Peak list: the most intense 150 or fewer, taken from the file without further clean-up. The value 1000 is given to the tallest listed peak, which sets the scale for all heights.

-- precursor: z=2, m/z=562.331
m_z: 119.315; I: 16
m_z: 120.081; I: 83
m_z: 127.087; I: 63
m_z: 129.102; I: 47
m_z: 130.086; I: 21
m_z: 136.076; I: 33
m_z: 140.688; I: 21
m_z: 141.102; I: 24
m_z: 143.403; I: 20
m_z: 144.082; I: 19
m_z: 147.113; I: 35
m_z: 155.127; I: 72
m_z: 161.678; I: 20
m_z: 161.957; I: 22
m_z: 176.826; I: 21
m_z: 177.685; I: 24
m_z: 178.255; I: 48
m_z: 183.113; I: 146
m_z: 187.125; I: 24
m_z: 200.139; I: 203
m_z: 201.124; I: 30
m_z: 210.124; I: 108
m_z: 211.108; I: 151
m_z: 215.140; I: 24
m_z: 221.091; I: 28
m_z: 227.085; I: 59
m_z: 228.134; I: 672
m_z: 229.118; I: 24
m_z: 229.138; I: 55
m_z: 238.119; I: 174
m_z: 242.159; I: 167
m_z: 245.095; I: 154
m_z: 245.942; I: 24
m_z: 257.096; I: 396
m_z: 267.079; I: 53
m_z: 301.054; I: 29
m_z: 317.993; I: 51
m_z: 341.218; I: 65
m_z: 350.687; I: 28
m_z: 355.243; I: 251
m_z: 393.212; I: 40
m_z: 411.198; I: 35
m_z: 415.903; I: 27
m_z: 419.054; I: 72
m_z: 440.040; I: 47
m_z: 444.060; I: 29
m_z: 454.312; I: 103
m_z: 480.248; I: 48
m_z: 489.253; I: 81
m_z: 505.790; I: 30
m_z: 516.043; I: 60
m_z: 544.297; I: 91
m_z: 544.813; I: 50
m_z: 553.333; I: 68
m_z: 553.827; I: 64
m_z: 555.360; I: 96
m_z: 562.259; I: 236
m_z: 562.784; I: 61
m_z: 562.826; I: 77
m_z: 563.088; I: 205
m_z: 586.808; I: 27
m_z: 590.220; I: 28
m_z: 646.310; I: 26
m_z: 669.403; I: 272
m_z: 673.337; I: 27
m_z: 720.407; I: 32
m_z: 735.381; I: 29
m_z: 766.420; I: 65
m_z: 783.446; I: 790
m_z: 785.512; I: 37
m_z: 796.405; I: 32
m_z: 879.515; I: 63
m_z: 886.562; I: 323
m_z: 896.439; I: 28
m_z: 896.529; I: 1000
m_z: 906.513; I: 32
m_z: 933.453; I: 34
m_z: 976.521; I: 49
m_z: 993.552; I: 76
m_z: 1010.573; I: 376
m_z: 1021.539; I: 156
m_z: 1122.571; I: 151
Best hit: LNLNNTVLSK(+8.01)
P(correct): 0.99
Mods: a heavy SILAC label on K10; Share of listed intensity explained: 54%; Backbone bonds with an ion: 9 of 9; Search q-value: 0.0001; Protein: Bifunctional glutamate/proline--tRNA ligase (EPRS1, P07814); Protein positions: 426-435; Species: Homo sapiens; Residues whose order the peaks leave open: none
Fragment assignments: 155.127 y1 +K(+8.01), 242.159 y2 +S, 355.243 y3 +L, 454.312 y4 +V, 555.360 y5 +T, 669.403 y6 +N, 783.446 y7 +N, 896.529 y8 +L, 1010.573 y9 +N, 505.790 y9++, 228.134 b2 +LN, 341.218 b3 +L, 766.420 y7-NH3, 993.552 y9-NH3, 210.124 b2-H2O, 211.108 b2-NH3, 200.139 a2, 183.113 int(TV-H2O), 201.124 int(TV), 229.138 b2 isotope

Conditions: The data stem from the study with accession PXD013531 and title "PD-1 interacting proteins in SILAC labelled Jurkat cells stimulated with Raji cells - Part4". The sample is from Homo sapiens. The study identifies proteins that interact with PD-1 in Jurkat T cells expressing Twin-Strep-tagged PD-1 after contact with SILAC heavy-labelled Raji B cells, expressing or lacking PD-L1, that present the superantigen SEE. Cells were analysed before stimulation and after 2 min of stimulation, in three independent replicates. Recorded for this sample: strain: Jurkat T cells with heavy-labelled Raji B cells; material: PD-1-OST affinity-purified complexes from cell lysate; extract: Strep-Tactin affinity purification. Protease used: trypsin. Recorded on Orbitrap Fusion Lumos. Fragment peaks have been charge-reduced to 1+ wherever their charge could be determined.